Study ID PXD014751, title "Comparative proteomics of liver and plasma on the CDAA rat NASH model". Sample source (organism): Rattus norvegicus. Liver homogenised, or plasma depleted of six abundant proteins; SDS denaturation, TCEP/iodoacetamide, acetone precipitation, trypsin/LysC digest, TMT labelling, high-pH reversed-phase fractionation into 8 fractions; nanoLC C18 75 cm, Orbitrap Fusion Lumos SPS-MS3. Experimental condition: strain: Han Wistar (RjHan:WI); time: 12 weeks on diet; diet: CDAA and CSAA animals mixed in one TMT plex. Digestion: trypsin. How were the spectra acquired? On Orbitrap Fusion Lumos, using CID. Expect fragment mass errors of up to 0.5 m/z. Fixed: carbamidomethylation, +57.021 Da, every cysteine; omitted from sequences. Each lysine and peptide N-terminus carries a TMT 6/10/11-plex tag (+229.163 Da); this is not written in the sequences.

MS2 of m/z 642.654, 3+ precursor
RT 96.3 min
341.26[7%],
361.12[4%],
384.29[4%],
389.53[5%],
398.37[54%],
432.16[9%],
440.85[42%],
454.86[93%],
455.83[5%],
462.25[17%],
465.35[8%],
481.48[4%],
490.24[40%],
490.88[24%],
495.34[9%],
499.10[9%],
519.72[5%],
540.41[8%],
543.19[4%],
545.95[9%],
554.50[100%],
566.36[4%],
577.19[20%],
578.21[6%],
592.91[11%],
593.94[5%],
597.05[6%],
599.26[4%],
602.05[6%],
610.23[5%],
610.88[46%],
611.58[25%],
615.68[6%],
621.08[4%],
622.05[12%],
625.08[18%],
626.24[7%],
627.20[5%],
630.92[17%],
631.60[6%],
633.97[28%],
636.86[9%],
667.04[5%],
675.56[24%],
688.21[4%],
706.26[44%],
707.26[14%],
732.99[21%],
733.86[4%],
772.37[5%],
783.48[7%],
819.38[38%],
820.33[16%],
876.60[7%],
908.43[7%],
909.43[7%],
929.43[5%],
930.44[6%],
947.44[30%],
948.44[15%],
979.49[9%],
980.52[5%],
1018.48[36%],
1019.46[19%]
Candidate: QHADNIAQLEDTGER
Probability correct: 0.99
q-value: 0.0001
Taxon: Rattus norvegicus
Measured neutral mass: 1924.940 Da
Order not fixed by the main ion series: Q1-H2, A3-D4, G13-E14
Assignments:
ion	m/z
b8^2	554.50
b6^2	454.86
b5^2	398.37
b9^2	610.88
y6	706.26
b7^2	490.24
y7	819.38
y9	1018.48
y8	947.44
b10^2	675.56
b11^2	732.99
y5	577.19
y9 iso1	1019.46
y4	462.25
y7 iso1	820.33
y8 iso1	948.44
y6 iso1	707.26
precursor-H2O^3	636.86
b7	979.49
b2	495.34
y8-H2O^2	465.35
b6	908.43
b4^2	341.26
b12^2	783.48
b14^2	876.60
y8-NH3	930.44
y5 iso1	578.21
y8-H2O	929.43
b7 iso1	980.52
y3	361.12